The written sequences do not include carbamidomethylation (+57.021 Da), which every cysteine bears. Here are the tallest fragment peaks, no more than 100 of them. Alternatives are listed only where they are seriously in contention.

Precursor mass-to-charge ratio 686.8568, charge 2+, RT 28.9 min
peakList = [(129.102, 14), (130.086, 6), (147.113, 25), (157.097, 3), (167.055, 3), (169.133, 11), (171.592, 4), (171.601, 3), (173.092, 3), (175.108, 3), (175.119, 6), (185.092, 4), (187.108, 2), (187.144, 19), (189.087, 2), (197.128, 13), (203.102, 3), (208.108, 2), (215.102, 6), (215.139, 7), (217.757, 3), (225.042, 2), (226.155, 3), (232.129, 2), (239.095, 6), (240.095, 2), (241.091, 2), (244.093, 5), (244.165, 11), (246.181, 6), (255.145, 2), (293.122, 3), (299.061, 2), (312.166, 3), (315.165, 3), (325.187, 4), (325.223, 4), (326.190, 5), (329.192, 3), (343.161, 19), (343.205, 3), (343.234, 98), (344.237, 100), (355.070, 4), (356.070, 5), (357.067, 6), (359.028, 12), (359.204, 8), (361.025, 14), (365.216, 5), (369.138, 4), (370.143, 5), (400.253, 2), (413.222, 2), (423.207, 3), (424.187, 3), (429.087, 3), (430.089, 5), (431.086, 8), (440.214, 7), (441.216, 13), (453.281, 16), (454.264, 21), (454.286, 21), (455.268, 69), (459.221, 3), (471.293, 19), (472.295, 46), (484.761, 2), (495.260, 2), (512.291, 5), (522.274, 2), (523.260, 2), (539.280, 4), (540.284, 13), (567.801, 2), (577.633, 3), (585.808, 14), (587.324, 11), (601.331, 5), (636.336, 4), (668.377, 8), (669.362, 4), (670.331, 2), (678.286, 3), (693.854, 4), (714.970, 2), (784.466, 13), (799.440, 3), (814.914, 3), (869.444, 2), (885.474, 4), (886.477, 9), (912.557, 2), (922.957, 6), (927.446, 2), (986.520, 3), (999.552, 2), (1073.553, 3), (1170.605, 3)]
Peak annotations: y1 +K at 147.113; y2 +P at 244.165; y9 at 885.474; y10 +T at 986.520; y11 +S at 1073.553; y12 +P at 1170.605; y12++ at 585.808; y13++ +T at 636.336; b2 +TT at 203.102; y1-H2O at 129.102; y1-NH3 at 130.086; y2-H2O at 226.155; y10-H2O++ at 484.761; b2-H2O at 185.092; a2 at 175.108
Putative IDs:
1. TTPSTSNGAQALPK [90%]
Monoisotopic mass: 1371.6994 Da
Explained intensity: 11%
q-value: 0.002
Precursor neutral mass: 1371.699 Da
Order not fixed by the main ion series: S6-L12

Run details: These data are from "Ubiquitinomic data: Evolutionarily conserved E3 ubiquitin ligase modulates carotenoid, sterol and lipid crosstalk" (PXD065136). Derived from Phaffia rhodozyma. Recorded for this sample: strain: CBS 6938; genotype: wild type; material: cells; time: 12 h culture; extract: K-ε-GG ubiquitin remnant peptide enrichment. Proteins were digested with trypsin. Instrument and fragmentation method: Q Exactive HF-X, HCD.